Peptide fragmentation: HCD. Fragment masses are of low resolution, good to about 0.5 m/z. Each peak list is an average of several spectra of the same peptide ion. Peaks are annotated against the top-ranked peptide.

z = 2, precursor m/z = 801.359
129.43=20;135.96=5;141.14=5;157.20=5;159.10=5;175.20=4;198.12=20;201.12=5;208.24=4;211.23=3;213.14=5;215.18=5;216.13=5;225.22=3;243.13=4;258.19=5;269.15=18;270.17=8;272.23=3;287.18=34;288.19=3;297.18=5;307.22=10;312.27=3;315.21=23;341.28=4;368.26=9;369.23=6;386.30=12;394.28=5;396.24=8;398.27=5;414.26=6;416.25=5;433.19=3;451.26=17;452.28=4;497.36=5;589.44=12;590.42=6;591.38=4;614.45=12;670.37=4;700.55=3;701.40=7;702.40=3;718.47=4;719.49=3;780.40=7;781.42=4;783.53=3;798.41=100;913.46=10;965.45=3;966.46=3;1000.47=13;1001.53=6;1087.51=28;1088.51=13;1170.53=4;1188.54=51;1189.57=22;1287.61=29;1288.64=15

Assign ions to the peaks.
b2-H2O at 141.14; b2 at 159.10; b3-H2O at 198.12; b3 at 216.13; a4 at 287.18; b4-H2O at 297.18; y2 at 307.22; b4 at 315.21; a5 at 386.30; y3 at 394.28; b5-H2O at 396.24; b5 at 414.26; y4-H2O at 433.19; y4 at 451.26; y4 13C at 452.28; b6-H2O at 497.36; y5 at 614.45; y6 at 701.40; y6 13C at 702.40; y7-H2O at 780.40; y7 at 798.41; y8 at 913.46; y9 at 1000.47; y9 13C at 1001.53; y10 at 1087.51; y10 13C at 1088.51; y11-H2O at 1170.53; y11 at 1188.54; y11 13C at 1189.57; y12 at 1287.61; y12 13C at 1288.64

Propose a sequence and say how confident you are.
1. GTGVVTSSDPSYGSC(cam)K: 0.99

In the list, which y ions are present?
y2, y3, y4, y5, y6, y7, y8, y9, y10, y11 and y12.

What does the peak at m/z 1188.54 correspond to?
Ion: y11. m/z: 1188.54. Corresponds to the last 11 residues (TSSDPSYGSCK), charge 1+.

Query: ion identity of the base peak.
m/z: 798.41 | Ion: y7 | Description: the last 7 residues (PSYGSCK), charge 1+